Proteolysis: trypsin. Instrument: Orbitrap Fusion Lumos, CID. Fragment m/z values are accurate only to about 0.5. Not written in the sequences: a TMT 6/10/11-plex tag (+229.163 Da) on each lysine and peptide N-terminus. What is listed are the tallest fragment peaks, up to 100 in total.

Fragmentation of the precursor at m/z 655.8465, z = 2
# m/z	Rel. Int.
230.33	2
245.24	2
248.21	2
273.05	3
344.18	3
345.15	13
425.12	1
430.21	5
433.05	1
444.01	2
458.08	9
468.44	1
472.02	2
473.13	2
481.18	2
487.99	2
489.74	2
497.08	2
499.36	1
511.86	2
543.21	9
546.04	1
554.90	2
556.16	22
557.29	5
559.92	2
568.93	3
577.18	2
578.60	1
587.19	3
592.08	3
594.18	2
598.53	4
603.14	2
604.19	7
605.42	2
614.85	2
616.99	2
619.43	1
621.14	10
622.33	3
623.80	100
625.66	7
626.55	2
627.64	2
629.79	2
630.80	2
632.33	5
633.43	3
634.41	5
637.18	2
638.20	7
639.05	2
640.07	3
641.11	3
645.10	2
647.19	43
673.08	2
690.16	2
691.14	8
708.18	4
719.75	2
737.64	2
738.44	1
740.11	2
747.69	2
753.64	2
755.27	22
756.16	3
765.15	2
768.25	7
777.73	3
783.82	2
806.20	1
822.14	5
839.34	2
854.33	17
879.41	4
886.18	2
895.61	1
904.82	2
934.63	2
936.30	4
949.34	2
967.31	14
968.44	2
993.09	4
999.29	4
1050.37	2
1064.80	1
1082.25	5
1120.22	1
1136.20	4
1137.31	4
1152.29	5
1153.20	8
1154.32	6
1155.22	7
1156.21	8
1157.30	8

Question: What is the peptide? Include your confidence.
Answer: NQAPDMLHR (almost certain)

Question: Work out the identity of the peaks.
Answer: 344.18 [b1] | 543.21 [b3] | 556.16 [y4] | 557.29 [y4 isotope] | 647.19 [precursor-H2O++] | 755.27 [b5] | 756.16 [b5 isotope] | 768.25 [y6] | 967.31 [y8] | 968.44 [y8 isotope]

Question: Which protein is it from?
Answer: Ras GTPase-activating protein-binding protein 1 (G3BP1, Q13283), residues 24 to 32.